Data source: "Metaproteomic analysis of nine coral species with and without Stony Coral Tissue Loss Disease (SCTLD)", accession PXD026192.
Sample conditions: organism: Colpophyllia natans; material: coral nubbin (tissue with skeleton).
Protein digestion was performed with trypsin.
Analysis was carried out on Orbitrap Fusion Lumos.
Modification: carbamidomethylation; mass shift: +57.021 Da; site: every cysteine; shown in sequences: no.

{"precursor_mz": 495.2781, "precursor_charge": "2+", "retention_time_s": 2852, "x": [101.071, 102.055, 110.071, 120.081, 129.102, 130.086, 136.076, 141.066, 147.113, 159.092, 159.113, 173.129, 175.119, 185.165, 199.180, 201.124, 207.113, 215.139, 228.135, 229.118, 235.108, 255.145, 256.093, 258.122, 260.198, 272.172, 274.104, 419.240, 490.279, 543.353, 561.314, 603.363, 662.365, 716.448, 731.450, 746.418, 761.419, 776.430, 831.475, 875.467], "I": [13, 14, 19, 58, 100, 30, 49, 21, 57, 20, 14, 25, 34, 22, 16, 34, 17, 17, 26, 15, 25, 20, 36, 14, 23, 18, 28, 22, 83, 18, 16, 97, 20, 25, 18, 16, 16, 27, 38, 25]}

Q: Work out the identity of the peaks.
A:
120.081: Imm-F
141.066: b2-H2O
175.119: y1
201.124: int(DI-CO)
229.118: int(DI)
255.145: y2-NH3
256.093: b3-H2O
272.172: y2
274.104: b3
419.240: y3
490.279: y4
603.363: y5
716.448: y6
831.475: y7

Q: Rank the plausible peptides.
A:
* GTDILAFPR, probability 0.99

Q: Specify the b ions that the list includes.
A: b3.

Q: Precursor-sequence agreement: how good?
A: Computed m/z 495.2744, giving +7.5 ppm error.